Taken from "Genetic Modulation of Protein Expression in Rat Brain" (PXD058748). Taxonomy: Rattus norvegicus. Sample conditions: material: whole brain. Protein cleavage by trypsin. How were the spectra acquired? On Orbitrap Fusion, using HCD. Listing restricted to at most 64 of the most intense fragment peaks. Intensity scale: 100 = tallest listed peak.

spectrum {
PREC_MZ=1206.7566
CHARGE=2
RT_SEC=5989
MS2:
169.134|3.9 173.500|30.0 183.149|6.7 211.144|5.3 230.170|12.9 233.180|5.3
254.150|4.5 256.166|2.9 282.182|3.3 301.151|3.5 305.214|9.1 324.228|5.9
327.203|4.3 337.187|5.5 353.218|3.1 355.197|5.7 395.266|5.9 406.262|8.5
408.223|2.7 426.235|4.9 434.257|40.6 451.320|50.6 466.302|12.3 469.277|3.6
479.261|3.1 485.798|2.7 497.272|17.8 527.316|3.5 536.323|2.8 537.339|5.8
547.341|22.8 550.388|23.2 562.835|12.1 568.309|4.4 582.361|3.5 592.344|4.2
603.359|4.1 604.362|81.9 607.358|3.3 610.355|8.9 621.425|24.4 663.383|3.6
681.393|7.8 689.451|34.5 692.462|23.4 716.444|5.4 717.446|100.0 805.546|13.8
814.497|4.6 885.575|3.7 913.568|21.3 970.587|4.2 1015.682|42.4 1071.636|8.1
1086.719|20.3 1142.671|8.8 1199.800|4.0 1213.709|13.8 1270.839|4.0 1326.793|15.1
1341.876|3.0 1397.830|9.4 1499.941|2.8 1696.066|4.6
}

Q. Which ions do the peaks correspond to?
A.
- 183.149: int. LP-CO
- 211.144: int. LP
- 254.150: int. PVG
- 256.166: int. AAI
- 282.182: int. IAP
- 301.151: int. GTAA
- 305.214: tag ion
- 324.228: int. PII
- 327.203: int. AAIA
- 353.218: int. AIAP
- 355.197: int. PVGT
- 395.266: int. IAPI
- 406.262: a1
- 426.235: int. PVGTA
- 434.257: b1
- 451.320: y1
- 466.302: int. PIIAA
- 497.272: int. PVGTAA
- 547.341: b2
- 550.388: y2
- 604.362: b3
- 621.425: y3
- 689.451: a4
- 692.462: y4
- 717.446: b4
- 805.546: y5
- 814.497: b5
- 885.575: a6
- 913.568: b6
- 970.587: b7
- 1015.682: y7
- 1071.636: b8
- 1086.719: y8
- 1142.671: b9
- 1199.800: y9
- 1213.709: b10
- 1270.839: y10
- 1326.793: b11
- 1341.876: y11
- 1397.830: b12
- 1499.941: y13
- 1696.066: y15

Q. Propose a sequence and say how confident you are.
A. [TMTpro]-ELGLPVGTAAIAPIIAAVK[TMTpro]
Conf.: 99%

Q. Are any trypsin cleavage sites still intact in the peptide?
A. None were missed.